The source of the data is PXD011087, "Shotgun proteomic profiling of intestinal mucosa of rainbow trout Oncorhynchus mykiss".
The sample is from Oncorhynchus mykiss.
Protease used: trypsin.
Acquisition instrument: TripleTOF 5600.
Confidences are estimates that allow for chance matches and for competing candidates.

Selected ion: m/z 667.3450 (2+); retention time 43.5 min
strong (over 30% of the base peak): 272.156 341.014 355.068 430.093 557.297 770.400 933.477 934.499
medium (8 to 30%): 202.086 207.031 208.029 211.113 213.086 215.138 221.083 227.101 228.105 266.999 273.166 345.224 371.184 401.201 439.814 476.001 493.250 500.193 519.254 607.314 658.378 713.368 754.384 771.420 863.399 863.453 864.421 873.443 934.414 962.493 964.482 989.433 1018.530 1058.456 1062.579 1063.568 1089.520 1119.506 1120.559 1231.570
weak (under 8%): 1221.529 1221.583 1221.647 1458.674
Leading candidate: LTGEYGGVPDVAR (0.99)
Mods: none
Mass error: +6.0 ppm
Matched intensity: 25%
Bonds covered: 6 of 12
Precursor neutral mass: 1332.675 Da
Order taken from the database: L1-T2, G6-V8, P9-D10, V11-R13
Marked peaks:
y8	770.400
y5	557.297
b3	272.156
y9	933.477
y3	345.224
b4	401.201
b2	215.138
b10	989.433